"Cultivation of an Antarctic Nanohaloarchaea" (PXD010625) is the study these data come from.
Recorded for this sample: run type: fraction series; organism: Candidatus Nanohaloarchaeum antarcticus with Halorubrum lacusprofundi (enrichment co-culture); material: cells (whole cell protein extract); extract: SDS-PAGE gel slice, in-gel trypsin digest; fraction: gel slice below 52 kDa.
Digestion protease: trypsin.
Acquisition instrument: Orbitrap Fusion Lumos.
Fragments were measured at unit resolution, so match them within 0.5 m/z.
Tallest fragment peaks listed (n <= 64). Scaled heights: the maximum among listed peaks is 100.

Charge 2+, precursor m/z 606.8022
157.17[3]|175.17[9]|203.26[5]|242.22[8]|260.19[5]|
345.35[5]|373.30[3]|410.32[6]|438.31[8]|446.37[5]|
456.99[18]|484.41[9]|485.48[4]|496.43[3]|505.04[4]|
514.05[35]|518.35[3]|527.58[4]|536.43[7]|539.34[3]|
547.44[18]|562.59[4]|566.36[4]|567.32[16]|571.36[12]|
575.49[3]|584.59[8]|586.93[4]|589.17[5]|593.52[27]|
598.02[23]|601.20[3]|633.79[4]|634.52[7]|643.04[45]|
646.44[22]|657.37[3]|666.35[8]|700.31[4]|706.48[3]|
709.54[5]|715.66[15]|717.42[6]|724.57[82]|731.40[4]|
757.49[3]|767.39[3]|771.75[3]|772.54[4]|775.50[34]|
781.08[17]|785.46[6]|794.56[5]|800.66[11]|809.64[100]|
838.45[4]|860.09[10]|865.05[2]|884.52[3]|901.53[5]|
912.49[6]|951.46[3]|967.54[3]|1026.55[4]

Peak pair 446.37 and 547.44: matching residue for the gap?
Taking the difference yields 101.07, in agreement with threonine (T), residue mass 101.05.

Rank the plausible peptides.
- ADGGHEVTALSR [high]

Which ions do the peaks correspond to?
y10²⁺ 514.05
y7 775.50
prec-H2O²⁺ 598.02
y6 646.44
y8²⁺ 456.99
y5 547.44
b6 567.32
y11²⁺ 571.36
y1 175.17
b7 666.35
b5 438.31
a5 410.32
y8 912.49
y4 446.37
b9 838.45
y10 1026.55
b10 951.46
y7-H2O 757.49
y1-H2O 157.17
b8 767.39

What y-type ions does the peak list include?
y1, y4, y5, y6, y7, y8, y10 and y11.

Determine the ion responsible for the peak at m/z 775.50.
m/z 775.50 is identified as y7, representing the last 7 residues (EVTALSR), charge 1+.

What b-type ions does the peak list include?
b5, b6, b7, b8, b9 and b10.